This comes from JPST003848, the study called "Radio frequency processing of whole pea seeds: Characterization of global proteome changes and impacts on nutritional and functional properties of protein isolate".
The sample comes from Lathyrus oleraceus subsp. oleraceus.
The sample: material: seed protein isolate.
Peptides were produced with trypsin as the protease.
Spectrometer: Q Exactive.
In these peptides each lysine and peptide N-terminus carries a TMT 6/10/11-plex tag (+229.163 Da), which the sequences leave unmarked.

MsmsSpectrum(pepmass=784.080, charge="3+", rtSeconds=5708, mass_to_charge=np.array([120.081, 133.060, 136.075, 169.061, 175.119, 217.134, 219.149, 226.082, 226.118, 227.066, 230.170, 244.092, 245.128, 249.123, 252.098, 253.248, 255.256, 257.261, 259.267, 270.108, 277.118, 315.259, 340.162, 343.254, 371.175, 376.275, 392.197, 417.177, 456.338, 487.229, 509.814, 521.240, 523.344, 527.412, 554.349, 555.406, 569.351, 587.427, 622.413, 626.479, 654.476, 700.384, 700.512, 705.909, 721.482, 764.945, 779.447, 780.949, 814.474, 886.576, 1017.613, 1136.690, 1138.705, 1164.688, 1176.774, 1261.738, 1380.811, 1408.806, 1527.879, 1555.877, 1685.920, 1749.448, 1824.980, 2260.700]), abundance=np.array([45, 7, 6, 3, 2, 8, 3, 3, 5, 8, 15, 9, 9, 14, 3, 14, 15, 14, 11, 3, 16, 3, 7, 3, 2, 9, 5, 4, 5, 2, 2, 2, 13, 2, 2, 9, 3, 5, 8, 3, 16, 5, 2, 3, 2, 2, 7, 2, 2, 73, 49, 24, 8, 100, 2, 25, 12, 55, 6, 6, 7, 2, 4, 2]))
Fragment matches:
- 133.060: y1
- 587.427: b1
- 700.512: b2
- 886.576: b4
- 1017.613: b5
- 1164.688: b6
- 1261.738: b7
- 1408.806: b8
- 1555.877: b9
- 244.092: y2-H2O
- 1824.980: b12-H2O
- 1136.690: a6
- 1380.811: a8
- 1527.879: a9
- 217.134: int FP-CO
- 245.128: int FP
- 249.123: int FE-CO
- 277.118: int FE
- 392.197: int FPF
- 521.240: int PFFE
- 120.081: imm. F
- 230.170: tag ion
First choice: KIADMFPFFEGTVFEN - very strong
Elemental formula: C106[13C]8H166N20[15N]2O29S
Theoretical neutral mass: 2349.2121 Da
Share of listed intensity explained: 69%
Bonds covered: 9 of 15
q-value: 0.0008
Order taken from the database: A3-D4, E10-E15